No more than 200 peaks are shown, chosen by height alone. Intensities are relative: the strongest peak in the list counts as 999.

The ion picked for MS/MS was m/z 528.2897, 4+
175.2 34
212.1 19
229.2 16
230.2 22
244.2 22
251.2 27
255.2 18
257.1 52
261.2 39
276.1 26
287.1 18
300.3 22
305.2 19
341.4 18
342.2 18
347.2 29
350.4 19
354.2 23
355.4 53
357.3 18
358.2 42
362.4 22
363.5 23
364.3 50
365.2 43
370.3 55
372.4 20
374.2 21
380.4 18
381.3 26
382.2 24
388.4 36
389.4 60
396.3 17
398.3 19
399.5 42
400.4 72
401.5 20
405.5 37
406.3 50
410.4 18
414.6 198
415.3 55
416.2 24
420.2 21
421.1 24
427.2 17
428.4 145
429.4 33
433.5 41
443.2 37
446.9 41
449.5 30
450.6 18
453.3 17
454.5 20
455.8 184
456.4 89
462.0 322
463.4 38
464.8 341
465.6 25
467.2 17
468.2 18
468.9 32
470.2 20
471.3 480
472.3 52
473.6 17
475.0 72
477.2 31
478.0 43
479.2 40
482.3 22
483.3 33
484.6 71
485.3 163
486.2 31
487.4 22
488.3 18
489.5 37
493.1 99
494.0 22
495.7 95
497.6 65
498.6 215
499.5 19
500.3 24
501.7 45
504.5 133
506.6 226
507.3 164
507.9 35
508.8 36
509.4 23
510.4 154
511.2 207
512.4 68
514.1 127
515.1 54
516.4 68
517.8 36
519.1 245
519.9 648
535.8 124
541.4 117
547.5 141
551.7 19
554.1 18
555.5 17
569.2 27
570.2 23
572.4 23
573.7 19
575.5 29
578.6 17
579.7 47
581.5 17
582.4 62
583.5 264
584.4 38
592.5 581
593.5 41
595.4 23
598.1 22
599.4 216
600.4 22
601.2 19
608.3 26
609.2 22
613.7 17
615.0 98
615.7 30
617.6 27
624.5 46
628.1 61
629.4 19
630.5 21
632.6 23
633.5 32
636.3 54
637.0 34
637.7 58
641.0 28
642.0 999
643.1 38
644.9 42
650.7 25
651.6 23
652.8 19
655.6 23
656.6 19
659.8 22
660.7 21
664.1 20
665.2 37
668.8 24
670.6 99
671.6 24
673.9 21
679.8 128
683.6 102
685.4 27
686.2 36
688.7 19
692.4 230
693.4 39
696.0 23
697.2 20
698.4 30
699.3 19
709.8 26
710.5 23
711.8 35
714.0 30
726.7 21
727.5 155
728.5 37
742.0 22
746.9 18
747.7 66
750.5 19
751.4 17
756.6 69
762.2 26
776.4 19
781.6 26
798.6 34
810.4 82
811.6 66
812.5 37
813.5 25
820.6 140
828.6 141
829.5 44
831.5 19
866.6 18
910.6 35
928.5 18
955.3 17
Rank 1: LHARSTGPYSLVTQQPLGGK, 99%
Molecular formula: C93H152N28O28 | Monoisotopic mass: 2109.1331 Da | Matched intensity: 36% | Cleavages seen: 9 of 19 | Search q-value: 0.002 | From protein: DNA-directed RNA polymerase subunit beta (rpoB, P37870) | Species: Bacillus subtilis | Stretches of unproven order: L1-H2, A3-S10, G18-K20
Peaks accounted for: 261.2 is y3 +GGK; 374.2 is y4 +L; 471.3 is y5 +P; 599.4 is y6 +Q; 727.5 is y7 +Q; 828.6 is y8 +T; 464.8 is y9^2 +V; 251.2 is b2 +LH; 535.8 is b10^2; 592.5 is b11^2 +L; 642.0 is b12^2 +V; 428.4 is b12^3; 692.4 is b13^2 +T; 462.0 is b13^3; 583.5 is b11-H2O^2; 683.6 is b13-H2O^2; 547.5 is b15^3 or b5-H2O; 820.6 is b15^2 or b8; 472.3 is y5+i; 600.4 is y6+i; 728.5 is y7+i; 829.5 is y8+i

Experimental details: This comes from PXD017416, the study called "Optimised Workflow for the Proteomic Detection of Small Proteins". The sample is from Bacillus subtilis subsp. subtilis str. 168. The sample: strain: 168 trp+; material: cells; extract: Lys-C digest; method: LTQ Orbitrap Elite, CID. Fragmentation by CID. Low-resolution MS/MS; allow 0.5 m/z on fragment masses.